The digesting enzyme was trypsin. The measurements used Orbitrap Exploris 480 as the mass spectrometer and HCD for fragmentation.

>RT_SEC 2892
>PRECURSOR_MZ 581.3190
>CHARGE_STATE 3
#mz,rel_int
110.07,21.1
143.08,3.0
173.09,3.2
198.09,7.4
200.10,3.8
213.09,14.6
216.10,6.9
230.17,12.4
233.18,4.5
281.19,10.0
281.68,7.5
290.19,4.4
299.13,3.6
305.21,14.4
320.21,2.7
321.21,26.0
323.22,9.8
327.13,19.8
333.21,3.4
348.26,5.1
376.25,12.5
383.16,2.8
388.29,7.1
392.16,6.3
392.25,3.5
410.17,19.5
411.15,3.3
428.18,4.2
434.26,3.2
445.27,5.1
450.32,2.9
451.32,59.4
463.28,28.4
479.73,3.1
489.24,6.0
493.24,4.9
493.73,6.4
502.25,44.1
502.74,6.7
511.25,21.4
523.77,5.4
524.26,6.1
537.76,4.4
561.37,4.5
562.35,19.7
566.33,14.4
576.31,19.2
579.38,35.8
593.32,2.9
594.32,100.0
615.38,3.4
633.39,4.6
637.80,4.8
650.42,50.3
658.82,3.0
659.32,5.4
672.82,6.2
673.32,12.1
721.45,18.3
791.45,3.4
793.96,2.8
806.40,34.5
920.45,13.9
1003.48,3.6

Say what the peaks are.
y1+ (451.32), y2+ (579.38), y2++ (290.19), y3+ (650.42), y4+ (721.45), b1+ (376.25), b2+ (463.28), b3+ (594.32), b5+ (806.40), b6+ (920.45), y2-H2O+ (561.37), y2-NH3+ (562.35), y2-NH3++ (281.68), y3-NH3+ (633.39), b2-H2O+ (445.27), b3-H2O+ (576.31), b7-H2O+ (1003.48), a1+ (348.26), a3+ (566.33), internal-AA (143.08), internal-TA (173.09), internal-NT-H2O (198.09), internal-AQ (200.10), internal-PD (213.09), internal-NT (216.10), internal-PDN (327.13), internal-PDNT (428.18), tag ion (305.21)

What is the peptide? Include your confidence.
[+304.2071]-ASMPDNTAAQK[+304.2071]
Chance of being right: 99%
Other contenders: n/a